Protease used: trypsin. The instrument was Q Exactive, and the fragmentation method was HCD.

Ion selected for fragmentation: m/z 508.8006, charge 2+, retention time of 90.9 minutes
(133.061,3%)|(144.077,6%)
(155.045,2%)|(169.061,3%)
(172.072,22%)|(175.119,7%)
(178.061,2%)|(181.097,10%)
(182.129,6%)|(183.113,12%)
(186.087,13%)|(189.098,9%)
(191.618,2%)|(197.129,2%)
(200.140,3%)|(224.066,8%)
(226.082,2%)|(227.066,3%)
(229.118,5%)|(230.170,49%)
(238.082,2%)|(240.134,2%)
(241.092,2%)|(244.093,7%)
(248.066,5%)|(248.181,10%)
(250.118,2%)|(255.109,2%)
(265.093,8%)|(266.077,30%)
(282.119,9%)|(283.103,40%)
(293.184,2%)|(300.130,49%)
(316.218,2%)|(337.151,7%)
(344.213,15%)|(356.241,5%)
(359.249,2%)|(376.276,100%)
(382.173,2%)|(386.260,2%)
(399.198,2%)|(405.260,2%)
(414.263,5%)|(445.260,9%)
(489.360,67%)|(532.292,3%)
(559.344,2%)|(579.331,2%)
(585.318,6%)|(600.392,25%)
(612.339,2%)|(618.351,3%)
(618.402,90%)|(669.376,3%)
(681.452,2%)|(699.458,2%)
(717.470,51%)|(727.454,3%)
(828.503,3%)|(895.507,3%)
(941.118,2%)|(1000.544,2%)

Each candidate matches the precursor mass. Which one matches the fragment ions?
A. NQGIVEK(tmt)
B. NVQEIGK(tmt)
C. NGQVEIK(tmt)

Answer: C (NGQVEIK(tmt)). Ion matches (b and y): 3 for A, 1 for B and 7 for C.

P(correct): 98%
Peak assignments: 144.077: a2, 155.045: b2-NH3, 172.072: b2, 186.087: internal GQ, 229.118: internal VE, 230.170: intact tag, 282.119: b3-H2O, 283.103: b3-NH3, 300.130: b3, 359.249: y1-NH3, 376.276: y1, 382.173: b4-NH3, 399.198: b4, 414.263: y5-H2O++, 489.360: y2, 600.392: y3-H2O, 618.402: y3, 699.458: y4-H2O, 717.470: y4, 828.503: y5-NH3